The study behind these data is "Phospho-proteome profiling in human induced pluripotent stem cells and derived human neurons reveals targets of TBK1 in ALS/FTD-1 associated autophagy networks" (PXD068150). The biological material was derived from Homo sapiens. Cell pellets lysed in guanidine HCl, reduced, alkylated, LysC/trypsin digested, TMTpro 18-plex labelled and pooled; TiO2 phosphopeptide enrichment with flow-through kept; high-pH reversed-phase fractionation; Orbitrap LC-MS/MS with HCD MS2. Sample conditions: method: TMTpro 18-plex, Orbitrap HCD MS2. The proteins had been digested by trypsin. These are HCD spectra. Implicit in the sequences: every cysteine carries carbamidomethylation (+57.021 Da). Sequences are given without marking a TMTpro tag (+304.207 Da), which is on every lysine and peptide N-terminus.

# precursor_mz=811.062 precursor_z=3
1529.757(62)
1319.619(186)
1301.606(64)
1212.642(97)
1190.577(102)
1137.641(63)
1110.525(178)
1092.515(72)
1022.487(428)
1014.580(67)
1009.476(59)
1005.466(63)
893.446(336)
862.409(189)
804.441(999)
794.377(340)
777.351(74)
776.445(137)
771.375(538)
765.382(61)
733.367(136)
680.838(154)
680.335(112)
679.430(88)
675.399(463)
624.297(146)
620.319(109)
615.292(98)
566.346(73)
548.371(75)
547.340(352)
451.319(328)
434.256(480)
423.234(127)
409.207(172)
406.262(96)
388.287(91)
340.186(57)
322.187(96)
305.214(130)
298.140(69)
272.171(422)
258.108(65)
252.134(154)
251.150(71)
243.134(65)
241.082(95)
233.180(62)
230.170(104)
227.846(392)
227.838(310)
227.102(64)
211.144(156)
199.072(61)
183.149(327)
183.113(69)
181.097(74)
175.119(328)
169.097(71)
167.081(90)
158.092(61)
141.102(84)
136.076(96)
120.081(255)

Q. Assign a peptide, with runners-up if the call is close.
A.
- EIQEPLES[Phospho]VEVNQETFR: 99%

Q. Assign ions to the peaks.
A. 120.081 = F immonium, 158.092 = y1-NH3+, 175.119 = y1+, 183.149 = PL-CO internal, 211.144 = PL internal, 227.102 = EP internal, 243.134 = LE internal, 258.108 = QE internal, 305.214 = cleaved tag, 322.187 = y2+, 340.186 = EPL internal, 406.262 = a1+, 423.234 = y3+, 434.256 = b1+, 547.340 = b2+, 675.399 = b3+, 680.335 = y5+, 765.382 = y13-H3PO4++, 776.445 = a4+, 777.351 = y6-NH3+, 794.377 = y6+, 804.441 = b4+, 893.446 = y7+, 1005.466 = y8-NH3+, 1014.580 = b6+, 1022.487 = y8+, 1190.577 = y10-H3PO4+, 1212.642 = b8-H3PO4+, 1319.619 = y11-H3PO4+, 1529.757 = y13-H3PO4+